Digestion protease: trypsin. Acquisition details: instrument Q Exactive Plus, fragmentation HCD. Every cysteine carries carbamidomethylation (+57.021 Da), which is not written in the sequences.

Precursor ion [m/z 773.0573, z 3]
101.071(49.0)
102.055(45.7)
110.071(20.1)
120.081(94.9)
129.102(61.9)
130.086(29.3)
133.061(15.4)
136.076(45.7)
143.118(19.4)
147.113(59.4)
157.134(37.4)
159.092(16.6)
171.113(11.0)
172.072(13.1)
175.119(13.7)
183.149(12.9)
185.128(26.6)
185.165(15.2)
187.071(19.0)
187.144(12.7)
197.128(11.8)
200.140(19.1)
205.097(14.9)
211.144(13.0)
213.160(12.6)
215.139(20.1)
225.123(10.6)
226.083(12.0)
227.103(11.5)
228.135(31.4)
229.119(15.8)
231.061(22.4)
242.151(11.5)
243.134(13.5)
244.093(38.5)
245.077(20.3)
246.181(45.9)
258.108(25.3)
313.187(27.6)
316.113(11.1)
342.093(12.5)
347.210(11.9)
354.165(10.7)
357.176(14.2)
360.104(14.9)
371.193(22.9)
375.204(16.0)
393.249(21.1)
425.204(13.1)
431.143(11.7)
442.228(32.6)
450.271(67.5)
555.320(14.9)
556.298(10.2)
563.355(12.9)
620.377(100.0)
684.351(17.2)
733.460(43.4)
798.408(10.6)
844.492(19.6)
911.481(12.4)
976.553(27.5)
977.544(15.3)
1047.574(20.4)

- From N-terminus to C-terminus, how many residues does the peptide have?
  The peptide has 21 residues.

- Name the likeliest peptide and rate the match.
  ALQELENIDDEADQLGIGFVK
Confidence in the match: almost certain, 99%

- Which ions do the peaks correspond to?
  imm Q (101.071), imm E (102.055), imm F (120.081), y1-H2O (129.102), y1-NH3 (130.086), internal LG-CO (143.118), y1 (147.113), a2 (157.134), internal LG (171.113), b2 (185.128), internal AD (187.071), y3++ (197.128), internal NI-CO (200.140), internal GF (205.097), internal EL-CO (215.139), internal EL-H2O (225.123), internal EN-H2O (226.083), internal NI (228.135), internal ID (229.119), internal DD (231.061), internal LQ (242.151), internal EL (243.134), internal EN (244.093), internal DE (245.077), y2 (246.181), internal QE (258.108), b3 (313.187), internal DEA (316.113), internal DDE-H2O (342.093), internal LEN (357.176), internal DDE (360.104), internal LQE (371.193), internal GIGF (375.204), y3 (393.249), b4-NH3 (425.204), internal DDEA (431.143), b4 (442.228), y4 (450.271), b5 (555.320), y5 (563.355), y6 (620.377), b6 (684.351), y7 (733.460), y8-NH3 (844.492), b8 (911.481), y9 (976.553), y10 (1047.574)

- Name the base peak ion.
  The ion observed at m/z 620.377 is y6. It represents the last 6 residues (GIGFVK), charge 1+.

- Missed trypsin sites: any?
  Missed cleavages: none.

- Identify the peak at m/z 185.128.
  m/z 185.128 corresponds to b2, i.e. the first 2 residues (AL), charge 1+.

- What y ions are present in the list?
  y1, y2, y3, y4, y5, y6, y7, y9 and y10.